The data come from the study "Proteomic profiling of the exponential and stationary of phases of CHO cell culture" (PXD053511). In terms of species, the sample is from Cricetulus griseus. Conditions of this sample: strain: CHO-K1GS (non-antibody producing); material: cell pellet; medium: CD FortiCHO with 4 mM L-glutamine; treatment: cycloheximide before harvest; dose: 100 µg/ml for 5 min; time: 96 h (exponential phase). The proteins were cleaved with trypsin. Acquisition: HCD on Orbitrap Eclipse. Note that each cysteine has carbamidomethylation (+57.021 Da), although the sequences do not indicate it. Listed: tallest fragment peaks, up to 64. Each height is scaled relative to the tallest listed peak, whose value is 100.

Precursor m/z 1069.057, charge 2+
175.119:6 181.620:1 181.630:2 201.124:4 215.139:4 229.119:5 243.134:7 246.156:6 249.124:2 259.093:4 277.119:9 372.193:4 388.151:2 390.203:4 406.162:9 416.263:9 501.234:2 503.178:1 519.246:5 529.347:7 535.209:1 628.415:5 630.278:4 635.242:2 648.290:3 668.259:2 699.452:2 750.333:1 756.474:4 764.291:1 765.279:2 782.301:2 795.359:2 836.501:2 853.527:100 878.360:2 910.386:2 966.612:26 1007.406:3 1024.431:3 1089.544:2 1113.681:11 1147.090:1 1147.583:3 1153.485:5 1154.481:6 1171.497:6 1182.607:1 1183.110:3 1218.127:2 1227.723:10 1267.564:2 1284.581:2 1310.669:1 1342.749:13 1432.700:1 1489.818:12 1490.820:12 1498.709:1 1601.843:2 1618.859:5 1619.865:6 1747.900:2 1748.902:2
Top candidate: ELFEEFDNFLPGAVIGIAR (very high, 99%)
Modified residues: none | Calculated monoisotopic mass: 2136.0892 Da | Explained intensity: 88% | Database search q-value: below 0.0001
Ion assignments:
y1	175.119
y2	246.156
y4	416.263
y5	529.347
y6	628.415
y7	699.452
y8	756.474
y9	853.527
y10	966.612
y11	1113.681
y12	1227.723
y13	1342.749
y14	1489.818
y15	1618.859
y16	1747.900
b2	243.134
b3	390.203
b4	519.246
b5	648.290
b6	795.359
b7	910.386
b8	1024.431
b9	1171.497
b10	1284.581
y9-NH3	836.501
y15-NH3	1601.843
b3-H2O	372.193
b4-H2O	501.234
b5-H2O	630.278
b8-NH3	1007.406
b9-H2O	1153.485
b10-NH3	1267.564
a2	215.139
int. FE-CO	249.124
int. EE	259.093
int. FE	277.119
int. FEE-H2O	388.151
int. FEE	406.162
b9-H2O isotope	1154.481
y14 isotope	1490.820
y15 isotope	1619.865
y16 isotope	1748.902